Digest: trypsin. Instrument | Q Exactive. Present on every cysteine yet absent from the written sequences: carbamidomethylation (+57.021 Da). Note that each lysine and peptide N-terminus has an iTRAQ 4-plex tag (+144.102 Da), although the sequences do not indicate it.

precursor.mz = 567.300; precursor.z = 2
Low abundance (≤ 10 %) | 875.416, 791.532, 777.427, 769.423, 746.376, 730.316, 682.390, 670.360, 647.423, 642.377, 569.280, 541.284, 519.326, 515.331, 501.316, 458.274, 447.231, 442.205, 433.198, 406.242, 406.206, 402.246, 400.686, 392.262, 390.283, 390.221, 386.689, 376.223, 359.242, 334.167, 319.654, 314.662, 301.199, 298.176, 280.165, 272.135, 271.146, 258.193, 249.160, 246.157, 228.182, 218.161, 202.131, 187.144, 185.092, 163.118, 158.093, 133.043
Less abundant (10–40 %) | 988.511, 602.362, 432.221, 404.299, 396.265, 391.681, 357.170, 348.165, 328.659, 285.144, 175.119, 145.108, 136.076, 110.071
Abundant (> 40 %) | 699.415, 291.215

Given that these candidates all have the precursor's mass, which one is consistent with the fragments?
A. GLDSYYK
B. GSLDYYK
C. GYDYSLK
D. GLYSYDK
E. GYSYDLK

The answer is E.

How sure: high, 90%
Assigned peaks: 291.215 y1, 404.299 y2, 519.326 y3, 682.390 y4, 769.423 y5, 202.131 b1, 730.316 b5, 501.316 y3-H2O, 136.076 imm(Y), 145.108 whole tag